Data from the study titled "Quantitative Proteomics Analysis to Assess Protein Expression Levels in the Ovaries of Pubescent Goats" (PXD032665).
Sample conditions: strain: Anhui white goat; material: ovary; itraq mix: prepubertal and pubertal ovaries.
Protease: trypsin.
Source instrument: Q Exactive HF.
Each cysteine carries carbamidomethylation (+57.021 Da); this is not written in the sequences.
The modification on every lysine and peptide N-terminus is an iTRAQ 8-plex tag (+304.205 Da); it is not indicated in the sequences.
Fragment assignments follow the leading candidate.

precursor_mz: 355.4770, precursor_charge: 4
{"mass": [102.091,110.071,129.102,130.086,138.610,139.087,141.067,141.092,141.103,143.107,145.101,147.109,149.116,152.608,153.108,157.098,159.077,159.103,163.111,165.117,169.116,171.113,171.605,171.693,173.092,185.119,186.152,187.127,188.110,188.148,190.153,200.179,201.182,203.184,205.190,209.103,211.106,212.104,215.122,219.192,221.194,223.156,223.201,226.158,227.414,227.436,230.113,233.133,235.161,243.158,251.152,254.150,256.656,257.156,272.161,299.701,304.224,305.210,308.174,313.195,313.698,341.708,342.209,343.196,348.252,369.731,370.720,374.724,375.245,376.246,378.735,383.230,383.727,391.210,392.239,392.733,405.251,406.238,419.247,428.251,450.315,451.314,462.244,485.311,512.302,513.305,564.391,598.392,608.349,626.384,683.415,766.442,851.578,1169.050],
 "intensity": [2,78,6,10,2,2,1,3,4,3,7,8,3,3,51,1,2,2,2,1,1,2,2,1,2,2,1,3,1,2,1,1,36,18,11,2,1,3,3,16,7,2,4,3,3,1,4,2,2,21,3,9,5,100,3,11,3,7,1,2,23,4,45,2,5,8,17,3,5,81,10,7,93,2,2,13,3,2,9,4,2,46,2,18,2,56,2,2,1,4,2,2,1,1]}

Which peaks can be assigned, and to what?
110.071 imm. H
159.077 internal-GT
171.113 internal-LG
173.092 internal-TA
212.104 internal-GTA-H2O
230.113 internal-GTA
254.150 internal-LGT-H2O
257.156 b2++
272.161 internal-LGT
305.210 whole tag
313.698 b3++
342.209 b4++
343.196 internal-LGTA
348.252 a1
376.246 b1
383.727 b5-H2O++
392.733 b5++
419.247 b6-H2O++
428.251 b6++
451.314 y1
485.311 a2
513.305 b2
598.392 a3
626.384 b3
683.415 b4
766.442 b5-H2O

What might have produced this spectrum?
AHLGTALK (prob. 99%)

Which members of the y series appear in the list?
y1.